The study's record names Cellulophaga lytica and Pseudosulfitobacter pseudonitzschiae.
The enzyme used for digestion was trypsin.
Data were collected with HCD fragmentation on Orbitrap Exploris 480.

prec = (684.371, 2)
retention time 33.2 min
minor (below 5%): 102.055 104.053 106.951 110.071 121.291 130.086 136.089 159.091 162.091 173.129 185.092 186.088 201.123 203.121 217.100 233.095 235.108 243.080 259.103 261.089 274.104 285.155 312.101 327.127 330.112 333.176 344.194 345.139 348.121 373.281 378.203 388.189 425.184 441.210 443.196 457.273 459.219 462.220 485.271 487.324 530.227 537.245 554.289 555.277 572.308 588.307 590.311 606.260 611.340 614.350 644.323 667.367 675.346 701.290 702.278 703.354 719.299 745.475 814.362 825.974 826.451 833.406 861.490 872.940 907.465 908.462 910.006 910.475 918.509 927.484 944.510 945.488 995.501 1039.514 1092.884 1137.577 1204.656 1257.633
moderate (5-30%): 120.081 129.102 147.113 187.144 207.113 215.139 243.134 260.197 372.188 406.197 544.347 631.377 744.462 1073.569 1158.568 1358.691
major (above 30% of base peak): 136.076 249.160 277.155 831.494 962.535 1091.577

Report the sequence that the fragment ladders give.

A precursor at m/z 684.371 with charge 2+ means a neutral mass of 1366.727 Da.

In the y series, reading runs from the C-terminus and begins at water plus a proton (19.018):
y1 147.113: +128.095 = K
y2 260.197: +113.084 = L/I
y3 373.281: +113.084 = L/I
y4 487.324: +114.043 = N
y5 544.347: +57.023 = G
y6 631.377: +87.030 = S
y7 744.462: +113.085 = L/I
y8 831.494: +87.032 = S
y9 962.535: +131.041 = M
y10 1091.577: +129.042 = E
y11 1204.656: +113.079 = L/I
The gap from the last y ion to the whole peptide (MH+) is 163.08, which corresponds to Y

b series, reading in from the N-terminus, initial value a proton (1.007):
b2 277.155: +276.148 = a gap that could be L/I + Y
b3 406.197: +129.042 = E

Answer: the peptide is YIEMSLSGNIIK, with calculated mass 1366.717 Da. Telling L from I takes more than these masses.

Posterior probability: 90%
Fragment matches:
102.055  imm(E)
104.053  imm(M)
129.102  y1-H2O
130.086  y1-NH3
136.076  imm(Y)
147.113  y1
173.129  internal SL-CO
201.123  internal SL
215.139  internal IE-CO
233.095  internal EM-CO
243.080  internal EM-H2O
243.134  internal IE
249.160  a2
259.103  internal SGN
260.197  y2
261.089  internal EM
277.155  b2
285.155  internal GNI
330.112  internal EMS-H2O
348.121  internal EMS
372.188  internal LSGN
373.281  y3
378.203  a3
388.189  b3-H2O
406.197  b3
487.324  y4
544.347  y5
606.260  b5-H2O
614.350  y6-NH3
631.377  y6
744.462  y7
831.494  y8
962.535  y9
1073.569  y10-H2O
1091.577  y10
1204.656  y11
Looks chimeric with: FSAGDTITVYYEIKEGEK (3+), giving b2 235.108, y3 333.176, y4 462.220, y5 590.311, y8 995.501, y9 1158.568, y10 1257.633, y11 1358.691